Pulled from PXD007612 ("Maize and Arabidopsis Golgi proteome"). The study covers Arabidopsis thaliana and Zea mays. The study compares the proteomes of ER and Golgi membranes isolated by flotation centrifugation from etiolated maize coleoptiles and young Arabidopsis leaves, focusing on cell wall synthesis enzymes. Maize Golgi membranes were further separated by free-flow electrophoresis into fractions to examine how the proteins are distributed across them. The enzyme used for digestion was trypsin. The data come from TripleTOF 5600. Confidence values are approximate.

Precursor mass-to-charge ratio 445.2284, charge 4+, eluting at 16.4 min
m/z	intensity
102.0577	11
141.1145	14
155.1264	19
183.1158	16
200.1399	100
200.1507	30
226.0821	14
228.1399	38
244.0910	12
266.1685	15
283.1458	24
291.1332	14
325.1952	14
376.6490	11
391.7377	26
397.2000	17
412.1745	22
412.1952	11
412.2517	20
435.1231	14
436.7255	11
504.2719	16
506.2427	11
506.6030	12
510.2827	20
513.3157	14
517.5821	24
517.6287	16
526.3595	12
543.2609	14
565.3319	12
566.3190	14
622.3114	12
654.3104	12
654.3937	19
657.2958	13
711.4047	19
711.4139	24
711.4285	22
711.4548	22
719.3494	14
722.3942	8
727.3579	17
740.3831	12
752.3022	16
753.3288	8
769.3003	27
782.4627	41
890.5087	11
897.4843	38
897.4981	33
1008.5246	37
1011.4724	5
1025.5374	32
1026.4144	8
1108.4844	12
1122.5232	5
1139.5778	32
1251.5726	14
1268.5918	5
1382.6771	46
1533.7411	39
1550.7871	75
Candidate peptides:
* NLPANENQDAGELHKK: 0.99
Modifications: none
Molecular formula: C74H120N24O27
Calculated monoisotopic mass: 1776.8755 Da
Mass error: +5.1 ppm
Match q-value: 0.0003
Measured neutral mass: 1776.884 Da
Order not shown by the fragments: N1-L2, E12-L13, H14-K16
What each peak is: 412.2517 -> y3; 654.3937 -> y5; 711.4139 -> y6; 782.4627 -> y7; 391.7377 -> y7^2+; 897.4843 -> y8; 1025.5374 -> y9; 1139.5778 -> y10; 1268.5918 -> y11; 1382.6771 -> y12; 727.3579 -> y13^2+; 1550.7871 -> y14; 517.5821 -> y14^3+; 228.1399 -> b2; 325.1952 -> b3; 510.2827 -> b5; 753.3288 -> b7; 1008.5246 -> y9-NH3; 504.2719 -> y9-H2O^2+; 1122.5232 -> y10-NH3; 1251.5726 -> y11-NH3; 1533.7411 -> y14-NH3; 200.1399 -> a2; 226.0821 -> int. NE-H2O; 244.0910 -> int. NE; 283.1458 -> int. PAN; 102.0577 -> E immonium